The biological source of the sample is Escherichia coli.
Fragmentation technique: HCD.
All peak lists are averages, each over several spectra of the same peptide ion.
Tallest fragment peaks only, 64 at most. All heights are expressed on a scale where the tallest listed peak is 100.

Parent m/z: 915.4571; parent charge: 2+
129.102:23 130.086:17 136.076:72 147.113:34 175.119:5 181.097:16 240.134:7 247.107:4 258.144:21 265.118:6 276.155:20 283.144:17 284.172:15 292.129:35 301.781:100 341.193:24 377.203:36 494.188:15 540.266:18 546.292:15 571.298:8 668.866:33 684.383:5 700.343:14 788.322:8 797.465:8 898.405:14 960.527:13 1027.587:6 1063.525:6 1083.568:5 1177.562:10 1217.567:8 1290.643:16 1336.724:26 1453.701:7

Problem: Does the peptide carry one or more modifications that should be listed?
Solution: No, none.

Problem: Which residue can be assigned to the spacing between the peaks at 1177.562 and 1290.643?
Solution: Observed difference: 113.081. Matching residue: leucine or isoleucine (L/I). Residue mass: 113.084.

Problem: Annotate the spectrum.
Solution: 147.11 [y1 +K] | 276.16 [y2 +E] | 377.20 [y3 +T] | 540.27 [y4 +Y] | 1083.57 [y9] | 1336.72 [y11 +PR] | 668.87 [y11(2+)] | 292.13 [b2 +YQ] | 494.19 [b4 +SD] | 1177.56 [b10] | 1290.64 [b11 +L] | 1453.70 [b12 +Y] | 129.10 [y1-H2O] | 130.09 [y1-NH3] | 258.14 [y2-H2O] | 247.11 [YT-H2O internal] | 265.12 [YT internal] | 684.38 [PRPVYA internal] | 136.08 [imm(Y)]

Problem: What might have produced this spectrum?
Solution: YQSDPRPVYALYTEK 99%

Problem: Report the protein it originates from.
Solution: HTH-type transcriptional activator AaeR (aaeR, P67662), residues 260 to 274.

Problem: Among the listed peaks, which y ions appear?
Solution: y1, y2, y3, y4, y9 and y11.

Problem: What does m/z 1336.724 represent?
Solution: Peak at m/z 1336.724, assigned y11: the last 11 residues (PRPVYALYTEK), charge 1+.

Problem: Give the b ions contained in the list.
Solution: b2, b4, b10, b11 and b12.